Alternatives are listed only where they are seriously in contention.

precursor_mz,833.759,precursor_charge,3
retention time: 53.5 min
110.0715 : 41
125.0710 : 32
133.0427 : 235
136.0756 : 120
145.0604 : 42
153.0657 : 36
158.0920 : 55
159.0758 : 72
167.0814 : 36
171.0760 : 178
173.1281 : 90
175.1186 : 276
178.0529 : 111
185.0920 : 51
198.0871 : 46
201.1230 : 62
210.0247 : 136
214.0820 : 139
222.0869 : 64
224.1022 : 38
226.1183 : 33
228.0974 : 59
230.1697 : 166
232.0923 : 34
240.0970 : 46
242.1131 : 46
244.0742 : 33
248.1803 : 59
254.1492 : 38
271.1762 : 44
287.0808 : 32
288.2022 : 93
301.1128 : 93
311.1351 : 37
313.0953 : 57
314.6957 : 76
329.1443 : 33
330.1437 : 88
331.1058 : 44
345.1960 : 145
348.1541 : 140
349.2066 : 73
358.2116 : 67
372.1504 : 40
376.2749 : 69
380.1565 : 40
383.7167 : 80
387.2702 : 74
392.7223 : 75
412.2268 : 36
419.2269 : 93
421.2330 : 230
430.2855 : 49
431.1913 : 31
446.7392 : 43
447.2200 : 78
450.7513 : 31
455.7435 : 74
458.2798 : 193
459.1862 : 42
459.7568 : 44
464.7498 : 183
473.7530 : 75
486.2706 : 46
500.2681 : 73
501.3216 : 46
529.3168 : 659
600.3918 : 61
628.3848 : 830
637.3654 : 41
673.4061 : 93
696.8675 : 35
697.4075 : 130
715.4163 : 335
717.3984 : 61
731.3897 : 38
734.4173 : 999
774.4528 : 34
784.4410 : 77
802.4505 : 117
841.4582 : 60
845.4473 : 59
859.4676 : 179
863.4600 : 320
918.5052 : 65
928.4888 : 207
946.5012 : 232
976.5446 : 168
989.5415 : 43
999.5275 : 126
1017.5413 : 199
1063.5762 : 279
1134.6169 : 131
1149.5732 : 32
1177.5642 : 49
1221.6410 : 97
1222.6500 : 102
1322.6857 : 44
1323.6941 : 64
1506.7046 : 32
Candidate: [+229.1629]-DLAVSSGSAC[+57.0215]TSASLEPSYVLR
Conf.: very strong, 99%
Alternatives: none found
Monoisotopic mass: 2498.2526 Da; Intensity explained: 72%; Backbone bonds with an ion: 20 of 21; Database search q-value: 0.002; Measured neutral mass: 2498.255 Da; Order not shown by the fragments: S18-Y19
Ion assignments:
* 734.4173 = y6
* 628.3848 = b4
* 529.3168 = b3
* 715.4163 = b5
* 863.4600 = y7
* 1063.5762 = y9
* 175.1186 = y1
* 133.0427 = imm. C(cam)
* 946.5012 = b8
* 928.4888 = b8-H2O
* 1017.5413 = b9
* 458.2798 = b2
* 859.4676 = b7
* 976.5446 = y8
* 230.1697 = cleaved tag
* 345.1960 = b1
* 348.1541 = int. PSY
* 214.0820 = int. SSG-H2O
* 1134.6169 = y10
* 697.4075 = b5-H2O
* 999.5275 = b9-H2O
* 136.0756 = imm. Y
* 802.4505 = b6
* 1222.6500 = y11 13C
* 1221.6410 = y11
* 288.2022 = y2
* 173.1281 = int. SL-CO
* 330.1437 = int. PSY-H2O
* 447.2200 = int. PSYV
* 784.4410 = b6-H2O
* 387.2702 = y3
* 159.0758 = int. SA
* 918.5052 = a8
* 1323.6941 = y12 13C
* 201.1230 = int. SL
* 600.3918 = a4
* 841.4582 = b7-H2O
* 845.4473 = y7-H2O
* 158.0920 = y1-NH3
* 185.0920 = int. PS
* 1177.5642 = b10
* 430.2855 = a2
* 501.3216 = a3
* 271.1762 = y2-NH3
* 1322.6857 = y12
* 989.5415 = a9
* 145.0604 = int. SG
* 637.3654 = y5
* 167.0814 = int. PS-H2O
* 774.4528 = a6
* 232.0923 = int. SSG
* 1149.5732 = a10

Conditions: Proteins were cut into peptides with trypsin.